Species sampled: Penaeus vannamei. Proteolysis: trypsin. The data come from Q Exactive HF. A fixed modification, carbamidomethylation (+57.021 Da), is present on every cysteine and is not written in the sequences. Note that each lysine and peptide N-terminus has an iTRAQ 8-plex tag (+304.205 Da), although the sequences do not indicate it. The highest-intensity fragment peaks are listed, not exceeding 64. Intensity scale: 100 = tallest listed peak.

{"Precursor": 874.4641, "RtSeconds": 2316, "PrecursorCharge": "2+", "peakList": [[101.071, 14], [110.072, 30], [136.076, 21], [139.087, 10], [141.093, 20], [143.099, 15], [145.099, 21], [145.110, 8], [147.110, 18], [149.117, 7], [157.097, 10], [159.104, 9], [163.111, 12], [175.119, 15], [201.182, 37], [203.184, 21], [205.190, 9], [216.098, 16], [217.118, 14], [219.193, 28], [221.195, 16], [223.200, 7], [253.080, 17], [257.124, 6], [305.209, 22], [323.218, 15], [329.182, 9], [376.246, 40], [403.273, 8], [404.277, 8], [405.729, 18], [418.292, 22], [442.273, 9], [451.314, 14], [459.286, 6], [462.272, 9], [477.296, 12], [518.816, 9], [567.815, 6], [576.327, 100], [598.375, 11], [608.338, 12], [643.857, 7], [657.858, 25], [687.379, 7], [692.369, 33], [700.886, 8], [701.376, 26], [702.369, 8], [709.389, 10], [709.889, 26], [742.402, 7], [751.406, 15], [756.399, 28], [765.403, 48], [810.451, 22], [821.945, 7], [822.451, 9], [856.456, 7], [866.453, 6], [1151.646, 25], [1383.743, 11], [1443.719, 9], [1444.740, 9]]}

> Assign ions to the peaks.
101.071: imm. Q
110.072: imm. H
136.076: imm. Y
329.182: y3-H2O+
442.273: b1+
518.816: b6++
567.815: b7-NH3++
576.327: b7++
598.375: b2+
657.858: b8++
692.369: b9-H2O++
701.376: b9++
756.399: b10-H2O++
765.403: b10++
810.451: b4+
821.945: b11++
822.451: b11++ isotope
1151.646: b7+
1383.743: b9-H2O+

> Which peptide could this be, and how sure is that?
HRPDLLDYSQLS, 99%

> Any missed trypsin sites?
No missed cleavages.

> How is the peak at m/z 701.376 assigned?
The signal at m/z 701.376 corresponds to b9++, namely the first 9 residues (HRPDLLDYS), charge 2+.

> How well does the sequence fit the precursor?
A theoretical m/z of 874.4677 puts the error at -4.1 ppm.

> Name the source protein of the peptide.
Putative alpha-actinin, sarcomeric isoform X2 (C7M84_004825, A0A423TJG5), residues 65 to 76.